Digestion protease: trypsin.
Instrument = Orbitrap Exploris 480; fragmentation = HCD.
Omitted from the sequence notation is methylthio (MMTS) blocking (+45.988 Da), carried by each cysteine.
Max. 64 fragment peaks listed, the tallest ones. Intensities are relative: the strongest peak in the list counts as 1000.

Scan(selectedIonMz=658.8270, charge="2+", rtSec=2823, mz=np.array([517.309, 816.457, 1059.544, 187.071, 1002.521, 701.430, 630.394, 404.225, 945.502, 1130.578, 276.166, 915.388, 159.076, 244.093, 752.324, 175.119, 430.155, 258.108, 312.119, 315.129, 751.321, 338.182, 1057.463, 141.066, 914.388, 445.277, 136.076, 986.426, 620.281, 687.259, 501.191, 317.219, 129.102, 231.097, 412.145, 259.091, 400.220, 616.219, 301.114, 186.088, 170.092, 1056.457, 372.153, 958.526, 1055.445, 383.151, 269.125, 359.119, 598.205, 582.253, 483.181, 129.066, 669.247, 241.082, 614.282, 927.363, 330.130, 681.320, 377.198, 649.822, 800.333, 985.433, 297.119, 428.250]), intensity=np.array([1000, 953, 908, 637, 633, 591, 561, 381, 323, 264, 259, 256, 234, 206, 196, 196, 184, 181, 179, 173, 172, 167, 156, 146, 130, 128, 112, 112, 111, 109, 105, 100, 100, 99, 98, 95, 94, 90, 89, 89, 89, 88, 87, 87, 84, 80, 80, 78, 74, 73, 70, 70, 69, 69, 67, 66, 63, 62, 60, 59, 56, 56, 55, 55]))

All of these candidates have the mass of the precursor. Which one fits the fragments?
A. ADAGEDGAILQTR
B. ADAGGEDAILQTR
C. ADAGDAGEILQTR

The peptide is ADAGGEDAILQTR (B). For the b and y ions, the match counts are 15 for A, 18 for B and 16 for C.

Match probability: 99%
Fragment ions: 129.066 (AG internal) | 159.076 (a2) | 175.119 (y1) | 186.088 (AGG internal) | 187.071 (b2) | 244.093 (DAG internal) | 258.108 (b3) | 276.166 (y2) | 297.119 (b4-H2O) | 301.114 (DAGG internal) | 315.129 (b4) | 359.119 (GGED internal) | 372.153 (b5) | 400.220 (y7-NH3++) | 404.225 (y3) | 483.181 (b6-H2O) | 501.191 (b6) | 517.309 (y4) | 598.205 (b7-H2O) | 616.219 (b7) | 630.394 (y5) | 649.822 (precursor-H2O++) | 669.247 (b8-H2O) | 687.259 (b8) | 701.430 (y6) | 816.457 (y7) | 945.502 (y8) | 1002.521 (y9) | 1059.544 (y10) | 1130.578 (y11)
Likely interfering peptide: EEAAYMQDMAR [z=2] - 259.091 (b2) | 330.130 (b3) | 377.198 (y3) | 620.281 (y5) | 751.321 (y6) | 914.388 (y7) | 1056.457 (y9)